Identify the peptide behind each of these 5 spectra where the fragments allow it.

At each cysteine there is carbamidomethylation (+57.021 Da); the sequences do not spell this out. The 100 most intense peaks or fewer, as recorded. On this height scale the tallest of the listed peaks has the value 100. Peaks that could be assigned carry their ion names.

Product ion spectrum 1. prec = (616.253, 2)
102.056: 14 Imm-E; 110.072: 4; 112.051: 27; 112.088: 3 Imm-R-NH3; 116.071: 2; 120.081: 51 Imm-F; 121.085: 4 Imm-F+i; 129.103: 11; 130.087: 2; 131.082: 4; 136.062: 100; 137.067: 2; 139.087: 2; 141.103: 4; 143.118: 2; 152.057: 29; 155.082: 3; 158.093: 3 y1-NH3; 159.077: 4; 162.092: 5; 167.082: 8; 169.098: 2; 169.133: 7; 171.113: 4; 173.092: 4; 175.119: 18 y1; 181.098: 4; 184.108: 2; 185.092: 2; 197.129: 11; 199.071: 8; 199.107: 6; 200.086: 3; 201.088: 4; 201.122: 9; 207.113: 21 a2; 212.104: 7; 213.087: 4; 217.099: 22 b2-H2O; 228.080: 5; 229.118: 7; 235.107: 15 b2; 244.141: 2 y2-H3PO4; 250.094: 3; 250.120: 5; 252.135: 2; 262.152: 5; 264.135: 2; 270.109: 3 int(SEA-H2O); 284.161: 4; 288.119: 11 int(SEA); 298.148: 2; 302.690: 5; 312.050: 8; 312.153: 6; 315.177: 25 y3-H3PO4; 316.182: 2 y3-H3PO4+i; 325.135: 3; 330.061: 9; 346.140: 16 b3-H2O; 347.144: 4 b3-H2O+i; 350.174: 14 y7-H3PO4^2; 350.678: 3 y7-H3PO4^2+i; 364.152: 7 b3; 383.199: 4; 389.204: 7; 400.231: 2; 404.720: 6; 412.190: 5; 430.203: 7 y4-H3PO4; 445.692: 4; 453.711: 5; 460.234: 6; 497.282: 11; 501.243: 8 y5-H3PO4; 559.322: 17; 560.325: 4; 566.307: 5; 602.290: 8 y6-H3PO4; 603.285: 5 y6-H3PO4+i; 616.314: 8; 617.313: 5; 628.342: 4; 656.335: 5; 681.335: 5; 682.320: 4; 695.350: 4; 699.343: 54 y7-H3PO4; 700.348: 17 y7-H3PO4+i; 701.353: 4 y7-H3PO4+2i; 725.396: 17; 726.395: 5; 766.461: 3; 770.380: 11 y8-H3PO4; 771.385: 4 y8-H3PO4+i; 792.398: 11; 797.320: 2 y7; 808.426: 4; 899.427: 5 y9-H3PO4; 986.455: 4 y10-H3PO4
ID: FSEAPTADAS(+79.97)R
Estimated probability: 0.95
Other possibilities: none

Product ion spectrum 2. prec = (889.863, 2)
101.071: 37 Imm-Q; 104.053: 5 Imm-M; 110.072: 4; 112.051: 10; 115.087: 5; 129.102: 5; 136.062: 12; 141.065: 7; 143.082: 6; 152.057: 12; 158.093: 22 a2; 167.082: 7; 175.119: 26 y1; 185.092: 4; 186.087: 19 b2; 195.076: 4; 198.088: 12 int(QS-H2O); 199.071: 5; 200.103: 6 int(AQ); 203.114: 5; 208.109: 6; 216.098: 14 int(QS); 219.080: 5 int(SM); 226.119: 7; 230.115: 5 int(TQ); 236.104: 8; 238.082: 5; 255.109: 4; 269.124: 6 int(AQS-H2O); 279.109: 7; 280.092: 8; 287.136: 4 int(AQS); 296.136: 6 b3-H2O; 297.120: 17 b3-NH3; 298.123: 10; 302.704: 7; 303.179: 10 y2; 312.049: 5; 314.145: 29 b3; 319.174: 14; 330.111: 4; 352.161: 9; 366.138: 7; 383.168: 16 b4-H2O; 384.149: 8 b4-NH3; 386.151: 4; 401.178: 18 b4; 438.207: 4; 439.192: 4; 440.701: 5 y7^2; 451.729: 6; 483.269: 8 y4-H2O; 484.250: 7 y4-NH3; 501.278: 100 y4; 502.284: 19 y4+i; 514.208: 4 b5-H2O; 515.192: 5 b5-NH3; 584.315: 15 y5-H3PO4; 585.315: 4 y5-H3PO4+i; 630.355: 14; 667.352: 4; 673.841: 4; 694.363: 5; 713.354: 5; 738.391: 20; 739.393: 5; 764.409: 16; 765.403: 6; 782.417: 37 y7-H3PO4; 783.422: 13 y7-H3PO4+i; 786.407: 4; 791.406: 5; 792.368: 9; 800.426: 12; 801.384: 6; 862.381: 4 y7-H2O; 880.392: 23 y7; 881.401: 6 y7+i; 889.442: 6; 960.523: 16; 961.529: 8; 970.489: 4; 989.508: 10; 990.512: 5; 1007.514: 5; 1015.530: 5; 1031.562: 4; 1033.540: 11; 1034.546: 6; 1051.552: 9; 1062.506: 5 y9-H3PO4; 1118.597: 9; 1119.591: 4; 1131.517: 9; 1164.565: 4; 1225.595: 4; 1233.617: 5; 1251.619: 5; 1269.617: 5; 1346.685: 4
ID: NAQSMSS(+79.97)LPTT(+79.97)PTQR
Estimated probability: 0.80
Other possibilities: NAQSMS(+79.97)SLPTT(+79.97)PTQR (prob. 0.15)
The fragments leave the site open.

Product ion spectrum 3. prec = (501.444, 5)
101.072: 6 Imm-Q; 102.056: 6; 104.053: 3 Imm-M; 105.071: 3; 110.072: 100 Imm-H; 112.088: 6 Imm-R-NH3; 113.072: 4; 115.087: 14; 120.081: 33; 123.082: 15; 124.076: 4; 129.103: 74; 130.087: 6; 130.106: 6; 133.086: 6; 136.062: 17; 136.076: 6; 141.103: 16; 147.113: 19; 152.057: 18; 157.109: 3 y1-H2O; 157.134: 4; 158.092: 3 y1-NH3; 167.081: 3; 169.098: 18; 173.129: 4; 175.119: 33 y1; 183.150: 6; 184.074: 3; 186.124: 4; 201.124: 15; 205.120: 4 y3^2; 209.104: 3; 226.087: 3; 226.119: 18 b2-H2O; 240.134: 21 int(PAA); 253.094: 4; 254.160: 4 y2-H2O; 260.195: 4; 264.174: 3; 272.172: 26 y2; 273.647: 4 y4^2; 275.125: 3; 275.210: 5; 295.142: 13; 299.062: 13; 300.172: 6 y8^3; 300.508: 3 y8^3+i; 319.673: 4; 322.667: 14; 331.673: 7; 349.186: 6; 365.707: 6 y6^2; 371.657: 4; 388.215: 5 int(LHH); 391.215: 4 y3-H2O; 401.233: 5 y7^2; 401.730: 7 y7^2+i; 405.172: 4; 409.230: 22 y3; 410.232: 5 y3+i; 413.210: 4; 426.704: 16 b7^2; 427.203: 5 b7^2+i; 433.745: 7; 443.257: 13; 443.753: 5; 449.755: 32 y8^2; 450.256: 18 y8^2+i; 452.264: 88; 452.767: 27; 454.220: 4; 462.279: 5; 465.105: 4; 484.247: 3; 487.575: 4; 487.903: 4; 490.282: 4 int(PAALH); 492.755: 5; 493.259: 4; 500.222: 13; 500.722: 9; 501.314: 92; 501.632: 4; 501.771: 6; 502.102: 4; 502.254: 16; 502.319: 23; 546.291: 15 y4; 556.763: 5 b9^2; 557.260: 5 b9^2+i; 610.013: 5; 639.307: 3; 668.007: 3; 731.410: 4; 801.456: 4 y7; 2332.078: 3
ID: KDQQSQHM(+15.99)IPQS(+79.97)VPAALHHPR picked at isotope +2
Estimated probability: 0.98
Other possibilities: none

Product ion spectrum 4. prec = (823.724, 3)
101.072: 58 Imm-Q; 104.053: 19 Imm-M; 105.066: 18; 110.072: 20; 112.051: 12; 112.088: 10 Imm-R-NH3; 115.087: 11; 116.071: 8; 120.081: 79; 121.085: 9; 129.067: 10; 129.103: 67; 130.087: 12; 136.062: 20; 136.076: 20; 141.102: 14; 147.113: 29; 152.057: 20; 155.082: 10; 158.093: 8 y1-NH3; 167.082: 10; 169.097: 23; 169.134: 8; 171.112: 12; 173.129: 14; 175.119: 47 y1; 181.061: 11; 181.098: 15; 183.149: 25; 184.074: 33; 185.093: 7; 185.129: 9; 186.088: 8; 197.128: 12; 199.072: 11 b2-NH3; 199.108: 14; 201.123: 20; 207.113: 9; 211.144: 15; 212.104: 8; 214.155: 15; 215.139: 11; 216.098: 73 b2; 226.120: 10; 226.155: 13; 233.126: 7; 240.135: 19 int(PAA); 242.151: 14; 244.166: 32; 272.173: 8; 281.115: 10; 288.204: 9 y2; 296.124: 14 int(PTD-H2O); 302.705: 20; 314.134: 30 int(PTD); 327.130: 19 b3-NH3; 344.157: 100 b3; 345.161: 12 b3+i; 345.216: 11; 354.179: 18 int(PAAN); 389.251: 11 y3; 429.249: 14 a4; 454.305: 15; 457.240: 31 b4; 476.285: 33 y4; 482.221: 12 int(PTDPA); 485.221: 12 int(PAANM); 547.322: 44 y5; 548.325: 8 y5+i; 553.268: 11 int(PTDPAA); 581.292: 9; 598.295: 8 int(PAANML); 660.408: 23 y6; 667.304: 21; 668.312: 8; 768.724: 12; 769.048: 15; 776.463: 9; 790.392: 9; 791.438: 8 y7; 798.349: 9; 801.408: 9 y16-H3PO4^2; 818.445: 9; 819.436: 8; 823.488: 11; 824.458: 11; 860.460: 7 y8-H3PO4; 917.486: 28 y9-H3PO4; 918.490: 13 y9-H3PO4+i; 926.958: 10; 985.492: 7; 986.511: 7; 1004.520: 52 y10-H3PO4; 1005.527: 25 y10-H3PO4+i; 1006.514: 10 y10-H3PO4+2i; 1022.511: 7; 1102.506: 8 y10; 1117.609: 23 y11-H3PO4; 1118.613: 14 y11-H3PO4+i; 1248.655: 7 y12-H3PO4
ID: SQQIPTDPAANMLSGS(+79.97)MLASTLR
Estimated probability: 0.95
Other possibilities: none

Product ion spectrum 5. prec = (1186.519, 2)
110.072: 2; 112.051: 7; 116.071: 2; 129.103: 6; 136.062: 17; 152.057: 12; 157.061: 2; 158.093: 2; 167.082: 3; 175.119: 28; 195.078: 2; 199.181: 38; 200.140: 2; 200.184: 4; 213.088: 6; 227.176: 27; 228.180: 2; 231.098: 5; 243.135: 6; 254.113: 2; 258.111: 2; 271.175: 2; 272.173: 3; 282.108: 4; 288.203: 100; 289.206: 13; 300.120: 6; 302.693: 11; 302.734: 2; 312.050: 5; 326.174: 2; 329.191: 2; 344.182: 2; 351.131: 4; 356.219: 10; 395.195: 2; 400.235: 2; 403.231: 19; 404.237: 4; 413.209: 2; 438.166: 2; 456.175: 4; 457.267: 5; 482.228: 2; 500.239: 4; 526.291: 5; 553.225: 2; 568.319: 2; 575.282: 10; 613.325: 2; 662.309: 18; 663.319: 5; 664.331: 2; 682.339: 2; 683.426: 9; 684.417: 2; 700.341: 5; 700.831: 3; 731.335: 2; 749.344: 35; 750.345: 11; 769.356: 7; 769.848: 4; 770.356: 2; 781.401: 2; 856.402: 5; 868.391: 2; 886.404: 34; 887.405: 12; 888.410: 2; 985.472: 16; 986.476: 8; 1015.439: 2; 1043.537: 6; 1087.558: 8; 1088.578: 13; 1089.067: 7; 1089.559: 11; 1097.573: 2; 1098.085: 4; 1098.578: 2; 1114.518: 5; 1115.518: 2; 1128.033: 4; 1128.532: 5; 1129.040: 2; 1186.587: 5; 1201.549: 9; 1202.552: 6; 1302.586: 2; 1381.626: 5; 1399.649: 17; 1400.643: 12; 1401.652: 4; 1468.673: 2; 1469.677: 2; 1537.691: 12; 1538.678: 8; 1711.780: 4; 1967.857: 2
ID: not identified

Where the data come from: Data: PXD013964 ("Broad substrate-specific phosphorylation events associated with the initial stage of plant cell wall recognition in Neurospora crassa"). In terms of species, the sample is from Neurospora crassa. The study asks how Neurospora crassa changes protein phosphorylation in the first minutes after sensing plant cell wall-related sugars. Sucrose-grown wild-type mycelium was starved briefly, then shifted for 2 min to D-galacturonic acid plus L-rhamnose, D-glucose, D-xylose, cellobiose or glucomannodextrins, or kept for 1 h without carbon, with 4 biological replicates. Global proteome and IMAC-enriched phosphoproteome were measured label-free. Instrument | Q Exactive.